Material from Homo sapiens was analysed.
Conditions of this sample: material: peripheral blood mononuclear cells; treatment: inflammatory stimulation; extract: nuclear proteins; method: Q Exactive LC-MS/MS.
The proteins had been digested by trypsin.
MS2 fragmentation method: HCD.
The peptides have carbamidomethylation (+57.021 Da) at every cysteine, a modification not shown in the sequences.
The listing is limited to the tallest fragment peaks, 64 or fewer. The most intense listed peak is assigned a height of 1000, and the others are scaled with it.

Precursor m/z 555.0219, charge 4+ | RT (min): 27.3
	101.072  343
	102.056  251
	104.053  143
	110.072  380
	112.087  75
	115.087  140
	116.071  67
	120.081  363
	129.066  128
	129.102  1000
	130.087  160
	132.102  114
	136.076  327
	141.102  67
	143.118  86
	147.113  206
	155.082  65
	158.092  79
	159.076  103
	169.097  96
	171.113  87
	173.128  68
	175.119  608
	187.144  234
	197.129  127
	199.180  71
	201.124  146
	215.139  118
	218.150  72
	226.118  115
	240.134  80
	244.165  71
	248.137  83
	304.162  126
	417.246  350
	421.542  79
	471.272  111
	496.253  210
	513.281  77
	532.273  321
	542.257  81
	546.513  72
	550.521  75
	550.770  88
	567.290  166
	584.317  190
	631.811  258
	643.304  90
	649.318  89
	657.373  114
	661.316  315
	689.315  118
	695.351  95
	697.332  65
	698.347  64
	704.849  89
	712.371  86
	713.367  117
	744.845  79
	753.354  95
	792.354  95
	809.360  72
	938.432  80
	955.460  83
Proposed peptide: QLRDAQQDARDKMEDIER
P(correct): 99%
Molecular formula: C88H149N31O34S; Calculated mass: 2216.0604 Da; Backbone bonds with an ion: 11 of 17; Protein's organism: Homo sapiens; Order not shown by the fragments: Q1-D4, Q7-D8, A9-D11
Ion assignments:
  101.072 a1
  102.056 imm(E)
  104.053 imm(M)
  112.087 imm(R-NH3)
  158.092 y1-NH3
  175.119 y1
  248.137 b4-H2O 2+
  304.162 y2
  417.246 y3
  421.542 y10 3+
  496.253 b4-NH3
  513.281 b4
  532.273 y4
  550.521 precursor-H2O 4+
  550.770 precursor-NH3 4+
  567.290 b5-NH3
  584.317 b5
  631.811 y10 2+
  643.304 y5-H2O
  649.318 b11 2+
  661.316 y5
  695.351 b6-NH3
  704.849 b12-NH3 2+
  712.371 b6
  713.367 b12 2+
  744.845 y12-NH3 2+
  753.354 y12 2+
  792.354 y6
  938.432 b8-NH3
  955.460 b8